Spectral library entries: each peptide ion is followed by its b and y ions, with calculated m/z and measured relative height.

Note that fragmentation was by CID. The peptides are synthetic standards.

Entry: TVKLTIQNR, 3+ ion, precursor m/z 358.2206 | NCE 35
145.085 3 "y2++"
175.119 9 "y1"
201.123 111 "b2"
209.114 46 "y3++"
221.655 1 "b4++"
265.656 42 "y4++"
272.179 29 "b5++"
289.162 97 "y2"
328.721 56 "b6++"
329.218 56 "b3"
372.722 7 "y6++"
392.750 41 "b7++"
417.220 417 "y3"
436.769 1000 "y7++"
442.302 16 "b4"
449.771 2 "b8++"
486.303 107 "y8++"
530.305 21 "y4"
543.350 122 "b5"
631.352 7 "y5"
656.434 25 "b6"
744.436 10 "y6"
784.493 1 "b7"

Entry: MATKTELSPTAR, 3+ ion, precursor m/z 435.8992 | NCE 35
174.106 9 "y3++"
175.119 95 "y1"
203.085 45 "b2"
216.617 10 "b4++"
222.632 108 "y4++"
246.156 19 "y2"
266.148 56 "y5++"
267.141 9 "b5++"
304.133 19 "b3"
322.690 89 "y6++"
331.663 33 "b6++"
347.204 56 "y3"
388.205 57 "b7++"
444.257 222 "y4"
480.247 23 "b9++"
501.783 36 "y9++"
530.771 38 "b10++"
531.289 204 "y5"
533.275 28 "b5"
552.306 1000 "y10++"
566.289 28 "b11++"
587.825 205 "y11++"
644.373 147 "y6"
662.318 11 "b6"
773.415 22 "y7"
775.402 29 "b7"
862.434 30 "b8"
874.463 4 "y8"

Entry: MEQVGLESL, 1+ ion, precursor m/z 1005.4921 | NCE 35
348.177 8 "y3"
389.149 92 "b3"
461.261 6 "y4"
488.217 116 "b4"
518.282 55 "y5"
545.239 61 "b5"
617.350 249 "y6"
658.323 403 "b6"
745.409 231 "y7"
787.365 1000 "b7"
874.398 656 "b8"
874.452 656 "y8"

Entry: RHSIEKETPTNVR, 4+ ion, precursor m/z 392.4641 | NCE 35
137.597 4 "y2++"
147.587 142 "b2++"
165.433 6 "b4+++"
175.119 202 "y1"
191.103 112 "b3++"
194.619 31 "y3++"
208.447 5 "b5+++"
245.143 9 "y4++"
247.645 157 "b4++"
251.145 11 "b6+++"
274.187 214 "y2"
294.159 1000 "b7+++"
294.167 1000 "b2"
327.842 341 "b8+++"
344.193 47 "y6++"
358.524 13 "y9+++"
360.193 342 "b9+++"
376.214 116 "b6++"
381.199 641 "b3"
388.230 101 "y3"
396.219 14 "y10+++"
408.714 14 "y7++"
425.230 16 "y11+++"
431.890 220 "b11+++"
440.735 154 "b7++"
464.913 76 "b12+++"
472.762 55 "y8++"
489.278 276 "y4"
491.259 315 "b8++"
494.283 71 "b4"
537.283 430 "y9++"
539.786 123 "b9++"
586.331 273 "y5"
590.309 60 "b10++"
593.825 120 "y10++"
623.326 79 "b5"
637.341 92 "y11++"
647.331 36 "b11++"
687.378 26 "y6"
696.865 1 "b12++"
751.421 8 "b6"
816.421 15 "y7"
880.464 1 "b7"
944.516 1 "y8"
981.511 1 "b8"

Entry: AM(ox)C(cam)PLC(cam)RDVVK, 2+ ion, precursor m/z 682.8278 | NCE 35
219.080 58 "b2"
246.181 199 "y2"
345.250 388 "y3"
379.110 132 "b3"
445.250 21 "y7++"
453.193 4 "b7++"
460.277 89 "y4"
476.163 17 "b4"
493.776 188 "y8++"
510.707 277 "b8++"
560.241 755 "b9++"
573.792 831 "y9++"
589.247 80 "b5"
609.775 332 "b10++"
616.378 135 "y5"
647.309 128 "y10++"
749.278 79 "b6"
776.408 164 "y6"
889.492 47 "y7"
905.379 93 "b7"
986.545 797 "y8"
1020.406 694 "b8"
1119.474 703 "b9"
1146.576 309 "y9"
1218.543 1000 "b10"

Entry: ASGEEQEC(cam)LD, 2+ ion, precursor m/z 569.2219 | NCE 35
216.098 10 "b3"
247.129 168 "y2"
345.140 91 "b4"
407.159 561 "y3"
474.183 325 "b5"
536.202 851 "y4"
602.242 886 "b6"
664.261 318 "y5"
731.284 618 "b7"
793.303 164 "y6"
891.315 974 "b8"
922.346 17 "y7"
979.367 3 "y8"
1004.399 1000 "b9"

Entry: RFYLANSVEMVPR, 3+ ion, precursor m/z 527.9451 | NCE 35
175.119 26 "y1"
186.124 7 "y3++"
234.124 1 "b3++"
251.644 17 "y4++"
272.172 239 "y2"
290.666 4 "b4++"
304.177 5 "b2"
316.165 90 "y5++"
326.184 25 "b5++"
365.699 76 "y6++"
371.240 189 "y3"
383.206 26 "b6++"
409.215 46 "y7++"
426.722 218 "b7++"
466.237 83 "y8++"
467.240 826 "b3"
476.256 299 "b8++"
501.755 17 "y9++"
502.281 343 "y4"
540.777 130 "b9++"
558.298 8 "y10++"
580.324 46 "b4"
606.298 228 "b10++"
631.323 1000 "y5"
651.361 77 "b5"
655.832 327 "b11++"
704.358 15 "b12++"
713.363 19 "y12++"
730.392 73 "y6"
765.404 63 "b6"
817.424 19 "y7"
852.436 108 "b7"
931.467 5 "y8"
951.505 78 "b8"
1080.547 29 "b9"
1211.588 3 "b10"

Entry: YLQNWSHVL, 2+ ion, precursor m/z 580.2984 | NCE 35
231.170 65 "y2"
277.155 380 "b2"
321.174 5 "y5++"
368.229 296 "y3"
378.195 14 "y6++"
405.213 257 "b3"
442.225 425 "y7++"
455.261 657 "y4"
465.217 156 "b7++"
498.767 111 "y8++"
514.751 970 "b8++"
519.256 114 "b4"
641.341 253 "y5"
705.336 334 "b5"
755.383 694 "y6"
792.367 75 "b6"
883.442 1000 "y7"
929.426 124 "b7"
996.526 36 "y8"
1028.495 71 "b8"

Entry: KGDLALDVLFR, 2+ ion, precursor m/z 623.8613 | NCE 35
175.119 7 "y1"
186.124 23 "b2"
243.140 12 "b5++"
301.151 179 "b3"
322.187 85 "y2"
325.187 4 "y5++"
357.195 44 "b7++"
406.729 6 "b8++"
414.235 99 "b4"
417.248 6 "y7++"
435.271 144 "y3"
463.271 4 "b9++"
473.790 5 "y8++"
485.272 153 "b5"
531.303 12 "y9++"
534.340 1000 "y4"
536.805 27 "b10++"
559.814 19 "y10++"
598.356 169 "b6"
649.367 513 "y5"
713.383 520 "b7"
762.451 773 "y6"
812.451 73 "b8"
833.488 908 "y7"
925.535 119 "b9"
946.572 473 "y8"
1061.599 218 "y9"
1072.604 94 "b10"
1118.620 823 "y10"

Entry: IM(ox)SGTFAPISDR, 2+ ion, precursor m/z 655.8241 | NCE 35
261.127 183 "b2"
290.146 28 "y2"
329.680 2 "y6++"
348.159 55 "b3"
377.178 139 "y3"
403.214 3 "y7++"
405.180 37 "b4"
482.248 10 "y9++"
490.262 35 "y4"
506.228 104 "b5"
525.764 23 "y10++"
587.315 863 "y5"
599.282 216 "y11++"
658.352 4 "y6"
724.333 206 "b7"
805.420 405 "y7"
821.386 6 "b8"
906.468 130 "y8"
934.470 94 "b9"
963.489 203 "y9"
1021.502 11 "b10"
1050.521 1000 "y10"
1136.529 58 "b11"
1197.557 14 "y11"

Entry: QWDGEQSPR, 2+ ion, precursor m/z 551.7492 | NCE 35
175.119 47 "y1"
272.172 528 "y2"
308.656 1 "y5++"
315.145 151 "b2"
337.167 6 "y6++"
359.204 1000 "y3"
394.680 185 "y7++"
430.172 73 "b3"
487.194 767 "b4"
487.262 767 "y4"
487.720 767 "y8++"
616.236 160 "b5"
616.305 160 "y5"
673.326 340 "y6"
744.295 40 "b6"
788.353 559 "y7"
831.327 36 "b7"
928.380 8 "b8"
974.433 12 "y8"

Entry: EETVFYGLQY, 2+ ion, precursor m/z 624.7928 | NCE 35
182.081 35 "y1"
259.092 75 "b2"
310.140 125 "y2"
360.140 7 "b3"
423.224 47 "y3"
459.209 85 "b4"
480.245 750 "y4"
606.277 517 "b5"
643.309 402 "y5"
769.340 1000 "b6"
790.377 223 "y6"
826.362 51 "b7"
889.445 31 "y7"
939.446 109 "b8"
990.493 14 "y8"
1067.504 216 "b9"